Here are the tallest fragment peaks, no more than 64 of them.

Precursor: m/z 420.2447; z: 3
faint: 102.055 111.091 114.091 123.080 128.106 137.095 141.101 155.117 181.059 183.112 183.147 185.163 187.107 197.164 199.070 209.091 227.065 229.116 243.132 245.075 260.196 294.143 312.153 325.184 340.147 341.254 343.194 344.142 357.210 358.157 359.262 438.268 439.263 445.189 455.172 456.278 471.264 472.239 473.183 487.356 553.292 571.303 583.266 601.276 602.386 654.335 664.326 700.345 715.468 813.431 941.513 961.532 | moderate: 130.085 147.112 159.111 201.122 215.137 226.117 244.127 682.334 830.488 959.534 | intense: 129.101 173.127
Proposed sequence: VSLEDLDKVLK (high, 99%)
PTMs: none
Cleavages seen: 9 of 10
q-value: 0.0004
Protein match: Translation initiation factor IF-2 (infB, Q8CJQ8)
Location: 815-825
Peak assignments:
147.112: y1
260.196: y2
359.262: y3
487.356: y4
602.386: y5
715.468: y6
830.488: y7
959.534: y8
187.107: b2
129.101: y1-H2O
130.085: y1-NH3
341.254: y3-H2O
941.513: y8-H2O
471.264: y8-H2O^2
159.111: a2
340.147: LED-H2O internal
343.194: DKV internal
344.142: DLD internal
357.210: LDK internal
358.157: LED internal
445.189: SLED internal
456.278: LDKV internal
472.239: DLDK internal
473.183: EDLD internal
102.055: imm(E)

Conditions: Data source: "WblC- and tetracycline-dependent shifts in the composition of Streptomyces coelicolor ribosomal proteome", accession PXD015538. The biological material was derived from Streptomyces coelicolor A3(2). Experimental condition: strain: A3(2); material: 70S ribosome fraction; genotype: wblC deletion mutant; treatment: tetracycline; dose: 0.25 µg/ml; time: 2 h. Digest: trypsin. These are HCD spectra acquired on Q Exactive.